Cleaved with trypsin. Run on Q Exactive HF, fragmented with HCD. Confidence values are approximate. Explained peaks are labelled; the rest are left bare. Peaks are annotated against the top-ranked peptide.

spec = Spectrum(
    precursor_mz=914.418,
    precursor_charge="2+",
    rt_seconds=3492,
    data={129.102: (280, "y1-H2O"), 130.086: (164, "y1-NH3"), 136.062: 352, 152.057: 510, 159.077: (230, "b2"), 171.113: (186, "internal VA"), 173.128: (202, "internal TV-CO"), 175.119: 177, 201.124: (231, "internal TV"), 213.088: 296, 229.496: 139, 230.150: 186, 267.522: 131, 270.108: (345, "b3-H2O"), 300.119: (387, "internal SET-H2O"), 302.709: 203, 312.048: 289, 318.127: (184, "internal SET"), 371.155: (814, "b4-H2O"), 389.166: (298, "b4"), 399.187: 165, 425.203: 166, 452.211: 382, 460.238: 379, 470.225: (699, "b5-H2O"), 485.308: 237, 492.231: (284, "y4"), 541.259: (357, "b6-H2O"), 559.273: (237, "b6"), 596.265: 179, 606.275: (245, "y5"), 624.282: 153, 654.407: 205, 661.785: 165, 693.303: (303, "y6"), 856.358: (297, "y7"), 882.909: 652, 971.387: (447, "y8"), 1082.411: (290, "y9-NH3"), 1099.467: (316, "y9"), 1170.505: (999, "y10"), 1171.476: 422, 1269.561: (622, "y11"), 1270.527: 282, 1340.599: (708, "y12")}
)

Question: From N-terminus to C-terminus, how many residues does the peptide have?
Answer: Its length is 17 residues.

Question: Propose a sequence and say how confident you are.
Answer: ASETVAVAQDYSNSEEK
ID confidence: 99%
Runners-up: none found

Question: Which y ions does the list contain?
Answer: y4, y5, y6, y7, y8, y9, y10, y11 and y12.

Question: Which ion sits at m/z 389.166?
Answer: The ion b4 accounts for m/z 389.166: the first 4 residues (ASET), charge 1+.

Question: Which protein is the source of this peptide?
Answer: Zinc finger, CCHC-type (CELE_T26C11.4, G1K0V4, Caenorhabditis elegans), residues 68 to 84.

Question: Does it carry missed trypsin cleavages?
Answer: No.